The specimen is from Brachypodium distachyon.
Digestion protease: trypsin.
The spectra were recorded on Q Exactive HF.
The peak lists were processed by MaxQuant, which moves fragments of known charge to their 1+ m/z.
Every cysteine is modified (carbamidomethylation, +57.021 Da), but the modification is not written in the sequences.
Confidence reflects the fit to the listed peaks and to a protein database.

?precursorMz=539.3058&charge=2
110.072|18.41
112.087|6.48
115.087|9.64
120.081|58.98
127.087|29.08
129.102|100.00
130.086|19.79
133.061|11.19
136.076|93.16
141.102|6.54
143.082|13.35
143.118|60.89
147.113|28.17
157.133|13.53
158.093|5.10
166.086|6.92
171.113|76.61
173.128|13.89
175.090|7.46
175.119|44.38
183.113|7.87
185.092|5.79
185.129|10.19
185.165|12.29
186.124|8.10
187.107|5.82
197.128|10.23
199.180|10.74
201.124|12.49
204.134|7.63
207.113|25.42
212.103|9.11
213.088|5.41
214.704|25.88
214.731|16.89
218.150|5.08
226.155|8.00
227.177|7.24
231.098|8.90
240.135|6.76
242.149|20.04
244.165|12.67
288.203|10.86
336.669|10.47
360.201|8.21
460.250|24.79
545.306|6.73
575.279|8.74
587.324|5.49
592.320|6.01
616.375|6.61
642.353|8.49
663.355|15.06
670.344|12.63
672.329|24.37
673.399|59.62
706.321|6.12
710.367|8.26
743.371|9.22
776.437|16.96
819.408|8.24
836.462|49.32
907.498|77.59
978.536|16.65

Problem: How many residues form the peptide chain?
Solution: It contains 10 residues.

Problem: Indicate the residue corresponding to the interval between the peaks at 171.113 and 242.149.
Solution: The gap amounts to 71.036; the matching residue is alanine (A) at residue mass 71.037.

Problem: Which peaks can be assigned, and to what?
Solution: y1 +R 175.119; y2 +I 288.203; y5 +NTL 616.375; y6 +G 673.399; y7 +Y 836.462; y8 +A 907.498; y9 +A 978.536; b2 +VA 171.113; b3 +A 242.149; y1-NH3 158.093; a2 143.118; int AA-CO 115.087; int AA 143.082; int LI-CO 199.180; int LI 227.177; immonium R-NH3 112.087; immonium Y 136.076

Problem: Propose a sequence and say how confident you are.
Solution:
* VAAYGNTLIR, probability 99%

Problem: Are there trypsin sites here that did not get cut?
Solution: No, none.

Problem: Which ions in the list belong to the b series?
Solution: b2 and b3.